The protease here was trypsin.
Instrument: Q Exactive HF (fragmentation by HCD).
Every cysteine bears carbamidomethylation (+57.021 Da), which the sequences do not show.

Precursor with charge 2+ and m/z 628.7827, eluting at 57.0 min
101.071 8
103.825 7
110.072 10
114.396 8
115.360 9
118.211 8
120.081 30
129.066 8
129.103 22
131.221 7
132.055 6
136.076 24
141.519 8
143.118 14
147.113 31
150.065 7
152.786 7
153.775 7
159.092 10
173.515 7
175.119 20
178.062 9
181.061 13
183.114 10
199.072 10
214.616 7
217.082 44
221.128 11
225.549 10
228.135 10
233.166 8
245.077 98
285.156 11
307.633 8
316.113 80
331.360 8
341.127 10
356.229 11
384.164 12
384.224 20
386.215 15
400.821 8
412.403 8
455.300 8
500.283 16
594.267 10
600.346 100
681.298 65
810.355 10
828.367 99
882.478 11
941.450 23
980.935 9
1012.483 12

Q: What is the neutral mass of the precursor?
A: 1255.551 Da. Working: subtract the proton mass 1.00728 from the m/z, then multiply by 2.

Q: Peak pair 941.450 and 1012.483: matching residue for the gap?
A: The residue mass of alanine (A) is 71.037, which matches the gap of 71.033.

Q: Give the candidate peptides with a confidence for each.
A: DEALFSSNSMR (very high, 99%)

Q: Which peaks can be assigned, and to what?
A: 120.081 is imm(F) | 175.119 is y1+ | 217.082 is a2+ | 245.077 is b2+ | 316.113 is b3+ | 594.267 is y5+ | 681.298 is y6+ | 810.355 is y7-H2O+ | 828.367 is y7+ | 941.450 is y8+ | 1012.483 is y9+

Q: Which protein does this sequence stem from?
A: 5-methyltetrahydropteroyltriglutamate--homocysteine methyltransferase 3, chloroplastic (MS3, Q0WNZ5, Arabidopsis thaliana), residues 421 to 431 (other genes whose proteins hold it: 4).

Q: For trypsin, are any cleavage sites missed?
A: Missed cleavages: none.

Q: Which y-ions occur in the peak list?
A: y1, y5, y6, y7, y8 and y9.

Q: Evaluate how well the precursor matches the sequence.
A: Theory gives m/z 628.7824; the error is then +0.4 ppm.